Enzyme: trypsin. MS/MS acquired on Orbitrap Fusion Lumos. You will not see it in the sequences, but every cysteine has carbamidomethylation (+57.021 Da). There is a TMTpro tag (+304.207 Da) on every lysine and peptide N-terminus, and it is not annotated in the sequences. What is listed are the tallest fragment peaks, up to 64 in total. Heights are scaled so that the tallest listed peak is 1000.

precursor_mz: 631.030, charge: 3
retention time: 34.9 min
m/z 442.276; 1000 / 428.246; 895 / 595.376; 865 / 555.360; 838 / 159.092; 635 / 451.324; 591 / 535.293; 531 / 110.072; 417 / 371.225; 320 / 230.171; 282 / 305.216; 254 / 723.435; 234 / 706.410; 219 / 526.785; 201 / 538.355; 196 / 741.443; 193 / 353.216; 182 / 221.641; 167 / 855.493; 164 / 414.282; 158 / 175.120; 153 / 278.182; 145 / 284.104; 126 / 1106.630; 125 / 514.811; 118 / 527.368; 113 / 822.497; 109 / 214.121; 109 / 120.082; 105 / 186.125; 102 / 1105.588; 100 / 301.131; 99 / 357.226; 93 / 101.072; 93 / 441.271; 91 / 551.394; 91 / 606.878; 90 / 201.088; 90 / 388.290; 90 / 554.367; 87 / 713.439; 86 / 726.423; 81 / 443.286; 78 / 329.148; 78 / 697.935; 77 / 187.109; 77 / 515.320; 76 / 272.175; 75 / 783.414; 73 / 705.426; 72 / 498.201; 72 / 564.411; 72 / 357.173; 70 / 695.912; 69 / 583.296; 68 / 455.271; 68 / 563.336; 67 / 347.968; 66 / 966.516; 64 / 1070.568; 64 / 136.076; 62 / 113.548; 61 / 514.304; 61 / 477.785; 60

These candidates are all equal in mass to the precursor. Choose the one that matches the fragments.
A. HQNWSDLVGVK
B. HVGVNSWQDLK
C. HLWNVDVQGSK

C. Count of matched b and y ions: 3 for A, 4 for B and 15 for C.

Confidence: high, 99%
Fragment assignments: 442.276 b(1); 428.246 b(4)++; 595.376 y(3); 555.360 b(2); 159.092 imm W; 451.324 y(1); 535.293 b(6)++; 110.072 imm H; 371.225 b(3)++; 305.216 intact tag; 723.435 y(4); 706.410 y(4)-NH3; 526.785 b(6)-NH3++; 538.355 y(2); 741.443 b(3); 353.216 y(4)-H2O++; 221.641 b(1)++; 855.493 b(4); 414.282 a(1); 278.182 b(2)++; 527.368 a(2); 822.497 y(5); 214.121 internal NV; 186.125 internal NV-CO; 301.131 internal WN; 101.072 imm Q; 713.439 a(3); 329.148 internal NVD; 705.426 y(4)-H2O; 477.785 b(5)++